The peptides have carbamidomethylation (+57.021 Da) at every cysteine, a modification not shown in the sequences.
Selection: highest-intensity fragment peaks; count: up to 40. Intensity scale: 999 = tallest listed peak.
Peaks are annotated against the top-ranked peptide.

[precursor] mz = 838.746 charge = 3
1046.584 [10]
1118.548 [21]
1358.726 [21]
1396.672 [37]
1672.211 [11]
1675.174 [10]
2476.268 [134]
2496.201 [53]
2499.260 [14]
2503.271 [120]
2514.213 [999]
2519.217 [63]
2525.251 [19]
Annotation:
1046.584 y10
1358.726 y13 +PSQ
2514.213 precursor
Putative peptide: NGFIQSLKDDPSQSTNVLGEAKK + a potassium ion in place of a proton (+37.956 Da) (site open)
Assignment confidence: 40%

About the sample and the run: The sample was prepared from Homo sapiens. Peptides were generated by digestion with trypsin. The experiment used Q Exactive as its mass spectrometer. Where isotope peaks gave a fragment's charge, it was converted to its singly charged m/z.